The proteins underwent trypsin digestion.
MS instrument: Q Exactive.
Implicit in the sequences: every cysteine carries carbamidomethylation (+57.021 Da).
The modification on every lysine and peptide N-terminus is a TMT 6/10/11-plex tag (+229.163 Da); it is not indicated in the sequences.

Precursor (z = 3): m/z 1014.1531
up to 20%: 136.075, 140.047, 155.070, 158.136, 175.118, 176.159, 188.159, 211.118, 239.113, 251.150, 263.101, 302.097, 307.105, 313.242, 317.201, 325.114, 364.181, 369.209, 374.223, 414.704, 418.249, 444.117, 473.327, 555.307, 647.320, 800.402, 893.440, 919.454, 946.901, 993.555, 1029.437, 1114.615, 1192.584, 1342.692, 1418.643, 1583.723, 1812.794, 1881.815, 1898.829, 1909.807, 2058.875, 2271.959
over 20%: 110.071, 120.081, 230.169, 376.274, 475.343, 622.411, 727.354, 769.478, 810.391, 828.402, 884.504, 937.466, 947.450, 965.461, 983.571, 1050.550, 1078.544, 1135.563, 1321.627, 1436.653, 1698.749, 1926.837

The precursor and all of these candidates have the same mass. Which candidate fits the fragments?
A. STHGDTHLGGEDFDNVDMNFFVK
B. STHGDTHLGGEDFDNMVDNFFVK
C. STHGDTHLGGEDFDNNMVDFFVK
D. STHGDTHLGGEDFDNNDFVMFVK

C, which is STHGDTHLGGEDFDNNMVDFFVK. Ion types: b and y; matched: 22 for A, 22 for B, 27 for C and 22 for D.

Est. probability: 99%
Labelled peaks:
376.274,y1
965.461,b7
727.354,b5
937.466,a7
110.071,imm(H)
884.504,y5
230.169,tag ion
769.478,y4
1436.653,b12
475.343,y2
622.411,y3
1078.544,b8
1926.837,b16
983.571,y6
1698.749,b14
828.402,b6
810.391,b6-H2O
1135.563,b9
1050.550,a8
947.450,b7-H2O
1321.627,b11
120.081,imm(F)
555.307,b3
1812.794,b15
1192.584,b10
1909.807,b16-NH3
1114.615,y7
418.249,b2
317.201,b1
414.704,b6 2+
239.113,TH internal
1342.692,y9
1583.723,b13
2271.959,b19
1418.643,b12-H2O
800.402,a6
211.118,TH-CO internal
263.101,DF internal
1029.437,b17 2+
251.150,HL internal
1898.829,a16
302.097,GED internal
364.181,b5 2+